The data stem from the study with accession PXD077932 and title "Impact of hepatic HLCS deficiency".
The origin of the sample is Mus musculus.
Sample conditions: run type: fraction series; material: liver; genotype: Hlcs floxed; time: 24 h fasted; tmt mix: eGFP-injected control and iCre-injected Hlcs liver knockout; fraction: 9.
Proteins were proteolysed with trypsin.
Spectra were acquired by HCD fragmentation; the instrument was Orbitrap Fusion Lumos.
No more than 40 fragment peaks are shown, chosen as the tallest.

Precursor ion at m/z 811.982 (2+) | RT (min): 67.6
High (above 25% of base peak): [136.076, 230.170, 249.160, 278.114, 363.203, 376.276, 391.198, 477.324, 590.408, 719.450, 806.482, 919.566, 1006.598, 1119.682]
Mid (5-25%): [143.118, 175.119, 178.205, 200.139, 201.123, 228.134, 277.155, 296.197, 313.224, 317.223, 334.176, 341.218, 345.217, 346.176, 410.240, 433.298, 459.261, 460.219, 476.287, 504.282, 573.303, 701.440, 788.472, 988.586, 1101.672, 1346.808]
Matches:
1) IYGGILSLSEITK[TMT6plex] (confident, 99%)
Share of listed intensity explained: 87%
Backbone bonds with an ion: 11 of 12
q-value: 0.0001
Neutral mass: 1621.949 Da
Stretches of unproven order: I1-Y2
Explained peaks:
m/z 136.076: imm(Y)
m/z 201.123: int. LS
m/z 228.134: int. GGI
m/z 230.170: cleaved tag
m/z 249.160: a2
m/z 277.155: b2
m/z 278.114: int. YGG
m/z 334.176: b3
m/z 341.218: int. GGIL
m/z 363.203: a4
m/z 376.276: y1
m/z 391.198: b4
m/z 476.287: a5
m/z 477.324: y2
m/z 504.282: b5
m/z 590.408: y3
m/z 701.440: y4-H2O
m/z 719.450: y4
m/z 788.472: y5-H2O
m/z 806.482: y5
m/z 919.566: y6
m/z 988.586: y7-H2O
m/z 1006.598: y7
m/z 1101.672: y8-H2O
m/z 1119.682: y8
m/z 1346.808: y11